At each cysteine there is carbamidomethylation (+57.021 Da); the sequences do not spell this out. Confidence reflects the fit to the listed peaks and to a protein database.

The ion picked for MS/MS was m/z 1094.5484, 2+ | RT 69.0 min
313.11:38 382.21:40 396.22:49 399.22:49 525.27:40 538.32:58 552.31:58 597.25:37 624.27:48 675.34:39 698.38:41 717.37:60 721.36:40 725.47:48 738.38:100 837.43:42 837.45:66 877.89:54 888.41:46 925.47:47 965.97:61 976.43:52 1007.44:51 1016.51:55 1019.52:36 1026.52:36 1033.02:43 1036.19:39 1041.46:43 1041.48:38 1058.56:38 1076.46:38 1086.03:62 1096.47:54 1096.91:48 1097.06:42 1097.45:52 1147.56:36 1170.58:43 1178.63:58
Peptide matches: {"VPANLENVGFEVQTAEDDLK": "90%"}
Chemical formula: C95H150N24O35
Precursor error: +5.8 ppm
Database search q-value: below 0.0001
Source protein: Complement component C6 (C6, P13671)
Species: Homo sapiens
Observed mass: 2187.082 Da
Order taken from the database: V1-N4, L5-N7, G9-F10, V12-K20
Interpreted peaks: 738.38 is b7, 837.45 is b8, 1086.03 is parent-NH3 2+, 1170.58 is b11, 382.21 is b4, 525.27 is int. PANLE, 721.36 is b7-NH3, 1147.56 is y10

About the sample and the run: Sample from Homo sapiens. Experimental condition: material: esophagogastric junction tissue. Protease used: trypsin. Measurements were performed with autoflex as the instrument.